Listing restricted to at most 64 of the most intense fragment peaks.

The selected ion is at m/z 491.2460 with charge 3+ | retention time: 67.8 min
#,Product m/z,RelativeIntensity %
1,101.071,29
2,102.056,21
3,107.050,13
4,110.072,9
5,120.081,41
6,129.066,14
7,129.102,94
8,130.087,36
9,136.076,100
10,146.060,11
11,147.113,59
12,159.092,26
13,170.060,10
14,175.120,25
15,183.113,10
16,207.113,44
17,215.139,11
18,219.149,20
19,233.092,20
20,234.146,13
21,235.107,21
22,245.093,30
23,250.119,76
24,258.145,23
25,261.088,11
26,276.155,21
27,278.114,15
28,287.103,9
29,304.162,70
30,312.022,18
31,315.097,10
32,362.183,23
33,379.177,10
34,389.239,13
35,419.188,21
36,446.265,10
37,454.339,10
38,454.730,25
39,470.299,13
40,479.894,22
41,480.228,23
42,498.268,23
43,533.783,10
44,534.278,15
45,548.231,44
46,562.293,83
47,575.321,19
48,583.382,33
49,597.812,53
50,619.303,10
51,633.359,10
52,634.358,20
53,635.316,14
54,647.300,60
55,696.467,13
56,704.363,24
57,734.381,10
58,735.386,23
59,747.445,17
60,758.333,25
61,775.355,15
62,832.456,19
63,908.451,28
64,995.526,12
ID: NYAGAYKEWLEK
Confidence: 99%
Elemental formula: C69H98N16O20
Monoisotopic mass: 1470.7143 Da
Error: +1.2 ppm
Explained intensity: 44%
Backbone bonds with an ion: 10 of 11
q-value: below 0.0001
Protein: Thiosulfate sulfurtransferase (rhodanese)-like domain containing 1 (Tstd1, E9PY03)
Location: 120-131
Order not shown by the fragments: N1-Y2
Assignments: {"imm(E)": 102.056, "y1-H2O": 129.102, "y1-NH3": 130.087, "imm(Y)": 136.076, "y1": 147.113, "imm(W)": 159.092, "a2": 250.119, "y2-H2O": 258.145, "b2-NH3": 261.088, "y2": 276.155, "b2": 278.114, "y3": 389.239, "y7^2": 498.268, "y8^2": 533.783, "y9^2": 562.293, "y4": 575.321, "y10^2": 597.812, "y5": 704.363, "y6": 832.456, "y7": 995.526}
Looks chimeric with: LKEVLLQVEDER/3 at m/z 490.94, with y1 175.120, y2 304.162, y3 419.188, b4 470.299, y4 548.231, b5 583.382, y5 647.300, b6 696.467, y6 775.355

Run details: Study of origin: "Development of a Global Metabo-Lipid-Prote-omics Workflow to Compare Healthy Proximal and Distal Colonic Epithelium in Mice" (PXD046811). Biological source: Mus musculus. Conditions of this sample: genotype: wild type; health: healthy. Digestion was done with trypsin. Fragmentation: HCD; instrument: Q Exactive HF-X.